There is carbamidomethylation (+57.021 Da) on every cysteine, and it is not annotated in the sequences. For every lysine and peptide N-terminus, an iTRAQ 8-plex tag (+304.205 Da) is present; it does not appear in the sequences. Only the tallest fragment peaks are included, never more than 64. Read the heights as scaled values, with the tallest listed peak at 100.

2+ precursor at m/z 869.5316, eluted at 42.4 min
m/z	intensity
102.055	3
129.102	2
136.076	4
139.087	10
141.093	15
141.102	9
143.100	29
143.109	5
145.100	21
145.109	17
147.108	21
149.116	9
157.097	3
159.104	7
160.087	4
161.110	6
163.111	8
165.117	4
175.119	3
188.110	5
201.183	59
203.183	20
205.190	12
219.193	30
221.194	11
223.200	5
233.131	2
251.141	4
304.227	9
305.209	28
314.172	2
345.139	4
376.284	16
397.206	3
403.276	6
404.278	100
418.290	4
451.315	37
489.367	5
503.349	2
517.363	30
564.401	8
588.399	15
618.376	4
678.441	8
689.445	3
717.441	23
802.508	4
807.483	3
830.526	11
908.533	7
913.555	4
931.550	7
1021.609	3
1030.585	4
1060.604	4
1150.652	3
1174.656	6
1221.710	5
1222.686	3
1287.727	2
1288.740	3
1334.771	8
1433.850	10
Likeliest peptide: VIAELTENLK
Conf.: 99%
Alternative assignments: none close
Formula: C64[13C]14H136N18[15N]2O23; Calculated mass: 1737.0498 Da; Error: -0.6 ppm; Cleavages seen: 9 of 9; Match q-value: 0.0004; Protein match: Tritium exchange subunit (MAE_45040, B0JTM3); Location: 38-47; Taxon: Microcystis aeruginosa; Observed mass: 1737.049 Da; Residues the ladder does not order: none
What each peak is:
  102.055 immonium E
  305.209 whole tag
  314.172 IAE internal
  345.139 TEN internal
  376.284 a1
  404.278 b1
  451.315 y1
  489.367 a2
  517.363 b2
  564.401 y2
  588.399 b3
  678.441 y3
  689.445 a4
  717.441 b4
  807.483 y4
  830.526 b5
  908.533 y5
  913.555 b6-H2O
  1021.609 y6
  1060.604 b7
  1150.652 y7
  1174.656 b8
  1221.710 y8
  1287.727 b9
  1334.771 y9

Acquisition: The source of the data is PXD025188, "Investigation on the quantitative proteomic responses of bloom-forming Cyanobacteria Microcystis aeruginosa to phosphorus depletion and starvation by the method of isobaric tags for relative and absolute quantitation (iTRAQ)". Organism of origin: Microcystis aeruginosa. Conditions of this sample: strain: FACHB-905; material: cells; medium: BG-11 with varied phosphorus; time: 7 days; mixed conditions: phosphorus 5.4 mg/L (2 replicates), 0.054 mg/L (3 replicates), 0 mg/L (3 replicates); fraction: SCX fraction 5. The proteins were cleaved with trypsin. MS/MS on Q Exactive HF, fragmentation by HCD.